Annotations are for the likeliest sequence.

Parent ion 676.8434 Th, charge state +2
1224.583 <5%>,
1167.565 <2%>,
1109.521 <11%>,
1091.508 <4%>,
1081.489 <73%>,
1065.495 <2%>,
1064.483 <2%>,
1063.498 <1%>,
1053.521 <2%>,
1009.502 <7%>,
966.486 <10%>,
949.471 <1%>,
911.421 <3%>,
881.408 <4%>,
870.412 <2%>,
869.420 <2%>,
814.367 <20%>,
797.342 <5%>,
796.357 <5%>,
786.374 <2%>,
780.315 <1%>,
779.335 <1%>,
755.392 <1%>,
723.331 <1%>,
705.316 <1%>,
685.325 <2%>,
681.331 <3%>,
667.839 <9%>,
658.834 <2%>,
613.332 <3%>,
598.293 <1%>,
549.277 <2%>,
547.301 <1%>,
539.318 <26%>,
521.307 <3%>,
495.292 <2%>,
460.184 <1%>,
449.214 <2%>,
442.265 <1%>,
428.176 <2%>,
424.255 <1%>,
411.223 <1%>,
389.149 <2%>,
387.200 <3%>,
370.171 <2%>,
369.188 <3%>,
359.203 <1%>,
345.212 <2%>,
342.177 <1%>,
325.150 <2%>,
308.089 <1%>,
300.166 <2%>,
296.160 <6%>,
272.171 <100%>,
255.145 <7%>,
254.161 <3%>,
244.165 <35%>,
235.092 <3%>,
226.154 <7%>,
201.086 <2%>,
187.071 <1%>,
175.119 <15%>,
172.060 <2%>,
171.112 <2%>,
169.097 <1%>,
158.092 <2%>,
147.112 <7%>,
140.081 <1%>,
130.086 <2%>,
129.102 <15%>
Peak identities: 147.112 y1 +K, 244.165 y2 +P, 345.212 y3 +T, 442.265 y4 +P, 539.318 y5 +P, 755.392 y7 +SE, 966.486 y9 +PN, 1053.521 y10 +S, 1167.565 y11 +N, 1224.583 y12 +G, 300.166 b3 +KGN, 387.200 b4 +S, 598.293 b6 +PN, 685.325 b7 +S, 814.367 b8 +E, 911.421 b9 +P, 1109.521 b11 +PT, 129.102 y1-H2O, 130.086 y1-NH3, 226.154 y2-H2O, 424.255 y4-H2O, 521.307 y5-H2O, 169.097 b2-NH3, 369.188 b4-H2O, 370.171 b4-NH3, 796.357 b8-H2O, 797.342 b8-NH3, 1091.508 b11-H2O, 272.171 a3, 359.203 a4, 786.374 a8, 667.839 precursor-H2O^2, 296.160 int(PPT), 428.176 int(PNSE)
Top candidate: KGNSPNSEPPTPK (prob. 99%)
Chemical formula: C57H93N17O21
Theoretical neutral mass: 1351.6732 Da
Matched intensity: 65%
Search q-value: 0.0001
Protein match: Protein PRRC2A (PRRC2A, P48634)
Location: 377-389
Stretches of unproven order: P5-N6

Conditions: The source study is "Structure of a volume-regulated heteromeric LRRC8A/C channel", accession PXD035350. Species in the dataset: Homo sapiens and Mus musculus. The protein sample was treated with trypsin for digestion. Source instrument: Orbitrap Exploris 480.